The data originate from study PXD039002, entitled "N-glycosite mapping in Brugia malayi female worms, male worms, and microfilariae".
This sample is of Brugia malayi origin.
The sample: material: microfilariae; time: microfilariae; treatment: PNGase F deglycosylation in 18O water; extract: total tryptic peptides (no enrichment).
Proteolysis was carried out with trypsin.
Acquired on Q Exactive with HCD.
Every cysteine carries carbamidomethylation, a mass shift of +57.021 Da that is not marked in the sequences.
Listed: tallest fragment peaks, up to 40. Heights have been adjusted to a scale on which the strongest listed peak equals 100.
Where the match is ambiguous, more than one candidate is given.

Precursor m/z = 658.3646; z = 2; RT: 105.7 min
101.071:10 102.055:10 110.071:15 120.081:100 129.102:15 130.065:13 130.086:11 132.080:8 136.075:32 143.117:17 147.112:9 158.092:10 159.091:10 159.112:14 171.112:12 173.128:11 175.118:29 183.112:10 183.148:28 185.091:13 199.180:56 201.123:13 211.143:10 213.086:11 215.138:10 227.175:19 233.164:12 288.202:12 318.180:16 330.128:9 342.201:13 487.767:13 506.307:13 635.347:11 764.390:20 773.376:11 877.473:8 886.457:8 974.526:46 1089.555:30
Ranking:
1) IIDPLEEAIFR (very strong)
Monoisotopic mass: 1314.7184 Da | Share of listed intensity explained: 65% | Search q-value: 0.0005 | Protein match: Bm5212 (Bm5212, A0A0K0JHZ4) | Position in protein: 237-247 | Order not fixed by the main ion series: A8-F10
Interpreted peaks: 102.055 (imm E); 120.081 (imm F); 158.092 (y1-NH3); 175.118 (y1); 183.148 (internal-PL-CO); 185.091 (internal-DP-CO); 199.180 (a2); 211.143 (internal-PL); 213.086 (internal-DP); 227.175 (b2); 318.180 (y5²⁺); 330.128 (internal-EEA); 342.201 (b3); 487.767 (y8²⁺); 506.307 (y4); 635.347 (y5); 764.390 (y6); 877.473 (y7); 974.526 (y8); 1089.555 (y9)